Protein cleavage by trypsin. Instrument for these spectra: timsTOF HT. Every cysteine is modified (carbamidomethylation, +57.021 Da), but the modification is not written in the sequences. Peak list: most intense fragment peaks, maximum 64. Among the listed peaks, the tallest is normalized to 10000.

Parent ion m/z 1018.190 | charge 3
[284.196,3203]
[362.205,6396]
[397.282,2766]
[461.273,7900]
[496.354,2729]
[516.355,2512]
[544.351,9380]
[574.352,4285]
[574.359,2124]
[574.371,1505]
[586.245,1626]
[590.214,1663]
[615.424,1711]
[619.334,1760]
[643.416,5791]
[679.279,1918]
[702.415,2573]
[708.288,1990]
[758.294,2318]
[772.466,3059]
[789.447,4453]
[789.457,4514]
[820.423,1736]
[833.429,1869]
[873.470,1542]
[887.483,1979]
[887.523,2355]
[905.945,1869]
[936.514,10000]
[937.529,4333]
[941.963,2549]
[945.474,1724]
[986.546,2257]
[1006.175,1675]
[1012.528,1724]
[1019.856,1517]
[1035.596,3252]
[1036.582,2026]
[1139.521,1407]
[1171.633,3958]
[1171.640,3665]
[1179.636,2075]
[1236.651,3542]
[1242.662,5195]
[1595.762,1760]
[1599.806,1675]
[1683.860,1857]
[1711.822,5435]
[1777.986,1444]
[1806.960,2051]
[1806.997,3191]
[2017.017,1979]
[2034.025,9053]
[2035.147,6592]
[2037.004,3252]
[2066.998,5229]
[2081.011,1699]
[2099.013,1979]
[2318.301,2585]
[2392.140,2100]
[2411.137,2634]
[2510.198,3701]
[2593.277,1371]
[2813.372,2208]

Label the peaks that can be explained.
362.205 → y3
461.273 → y4
574.359 → y5
702.415 → y6
789.447 → y7
936.514 → y8
1035.596 → y9
1179.636 → y11
1236.651 → y12
1711.822 → y17
905.945 → y18^2
2066.998 → y21
284.196 → b3
397.282 → b4
544.351 → b5
643.416 → b6
772.466 → b7
887.483 → b8
986.546 → b9
1171.633 → b11
1242.662 → b12
2392.140 → y24-H2O
1683.860 → b17-H2O
2099.013 → b22-H2O
516.355 → a5
615.424 → a6
1012.528 → parent-NH3^3

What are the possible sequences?
1. ALVLFVEDVNAAVDGSTDGGSVFSQLVQSK, high

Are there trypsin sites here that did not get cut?
Zero missed sites.

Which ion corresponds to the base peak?
m/z: 936.514 | Ion: y8 | Description: the last 8 residues (FSQLVQSK), charge 1+

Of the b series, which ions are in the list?
b3, b4, b5, b6, b7, b8, b9, b11 and b12.